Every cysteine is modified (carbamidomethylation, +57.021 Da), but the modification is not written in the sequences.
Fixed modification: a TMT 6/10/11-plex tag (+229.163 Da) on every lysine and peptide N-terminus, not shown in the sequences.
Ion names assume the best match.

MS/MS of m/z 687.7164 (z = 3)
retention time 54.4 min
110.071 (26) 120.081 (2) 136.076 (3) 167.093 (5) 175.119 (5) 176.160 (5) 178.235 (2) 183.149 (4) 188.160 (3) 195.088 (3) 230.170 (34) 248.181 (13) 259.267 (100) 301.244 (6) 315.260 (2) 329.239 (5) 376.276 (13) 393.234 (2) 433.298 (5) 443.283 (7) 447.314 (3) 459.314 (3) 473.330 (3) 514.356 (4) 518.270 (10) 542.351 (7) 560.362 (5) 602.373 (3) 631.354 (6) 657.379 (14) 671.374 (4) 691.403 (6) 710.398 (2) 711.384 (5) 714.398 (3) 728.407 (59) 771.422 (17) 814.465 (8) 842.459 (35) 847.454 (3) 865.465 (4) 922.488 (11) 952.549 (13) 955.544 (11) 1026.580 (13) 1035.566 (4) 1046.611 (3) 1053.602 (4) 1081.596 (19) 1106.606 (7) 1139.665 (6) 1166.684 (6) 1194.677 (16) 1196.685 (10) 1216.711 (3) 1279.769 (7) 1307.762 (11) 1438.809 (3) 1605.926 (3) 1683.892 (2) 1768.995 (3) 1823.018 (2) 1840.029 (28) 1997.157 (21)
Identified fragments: 110.071: immonium H | 167.093: int GH-CO | 175.119: y_1 | 195.088: int GH | 230.170: cleaved tag | 301.244: a_1 | 329.239: b_1 | 443.283: b_2 | 514.356: a_3 | 518.270: y_6 | 542.351: b_3 | 631.354: y_7 | 657.379: b_4 | 710.398: y_8-H2O | 711.384: y_8-NH3 | 714.398: b_5 | 728.407: y_8 | 771.422: b_6 | 814.465: a_7 | 842.459: b_7 | 847.454: y_9-H2O | 865.465: y_9 | 922.488: y_10 | 955.544: b_8 | 1026.580: b_9 | 1035.566: y_11 | 1106.606: y_12 | 1139.665: b_10 | 1196.685: b_11
Proposed peptides: {"VNVN[+0.9840]GGAIALGHPIGASGAR": 0.99}
PTMs: deamidation on N4; Theoretical neutral mass: 2060.1330 Da; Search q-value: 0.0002; Taxon: Bacillus subtilis; Order not fixed by the main ion series: G15-A19

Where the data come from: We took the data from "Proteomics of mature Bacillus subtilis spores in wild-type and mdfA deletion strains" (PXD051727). Species: Bacillus subtilis PY79. Conditions of this sample: strain: PY79; material: mature spores; extract: high pH reversed-phase peptide fraction; fraction: 5. The digestion used trypsin. Instrument: Orbitrap Fusion.